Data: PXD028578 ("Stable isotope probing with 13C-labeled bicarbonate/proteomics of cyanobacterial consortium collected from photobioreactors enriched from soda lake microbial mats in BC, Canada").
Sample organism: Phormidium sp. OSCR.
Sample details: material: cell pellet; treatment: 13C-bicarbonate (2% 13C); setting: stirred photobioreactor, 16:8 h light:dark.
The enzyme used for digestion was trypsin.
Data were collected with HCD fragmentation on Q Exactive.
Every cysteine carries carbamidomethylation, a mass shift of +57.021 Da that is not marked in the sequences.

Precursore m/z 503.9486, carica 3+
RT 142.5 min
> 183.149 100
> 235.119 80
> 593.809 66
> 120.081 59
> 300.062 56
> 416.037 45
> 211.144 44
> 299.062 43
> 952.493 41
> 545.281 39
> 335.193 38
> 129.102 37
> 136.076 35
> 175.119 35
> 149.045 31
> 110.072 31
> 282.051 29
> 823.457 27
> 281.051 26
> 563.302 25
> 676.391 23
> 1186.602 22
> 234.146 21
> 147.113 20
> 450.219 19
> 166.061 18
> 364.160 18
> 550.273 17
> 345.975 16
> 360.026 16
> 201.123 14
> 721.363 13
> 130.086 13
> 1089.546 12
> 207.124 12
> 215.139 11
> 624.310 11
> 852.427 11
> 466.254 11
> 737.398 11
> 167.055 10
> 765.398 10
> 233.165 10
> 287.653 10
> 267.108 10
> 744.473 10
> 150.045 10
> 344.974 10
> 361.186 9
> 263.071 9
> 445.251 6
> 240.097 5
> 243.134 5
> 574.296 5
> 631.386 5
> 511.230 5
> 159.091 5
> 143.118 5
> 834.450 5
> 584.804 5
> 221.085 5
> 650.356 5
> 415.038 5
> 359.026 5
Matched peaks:
147.11: y1 +K
234.15: y2 +S
335.19: y3 +T
450.22: y4 +D
563.30: y5 +L
676.39: y6 +I
823.46: y7 +F
952.49: y8 +E
1089.55: y9 +H
545.28: y9^2
1186.60: y10 +P
593.81: y10^2
650.36: y11^2 +L
466.25: y12^3 +P
211.14: b2 +IP
834.45: b7
129.10: y1-H2O
130.09: y1-NH3
584.80: y10-H2O^2
183.15: a2
207.12: internal PH-CO
235.12: internal PH
267.11: internal HE
364.16: internal PHE
511.23: internal PHEF
574.30: internal PLPHE
624.31: internal PHEFI
721.36: internal PLPHEF
737.40: internal PHEFIL
110.07: imm. H
120.08: imm. F
Candidate sequences:
1. IPLPHEFILDTSK 0.99
Mods: none | Calculated monoisotopic mass: 1508.8239 Da | Error: +0.1 ppm | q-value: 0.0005 | Precursor neutral mass: 1508.824 Da | Cleavage: one end was not made by the enzyme | Order not fixed by the main ion series: none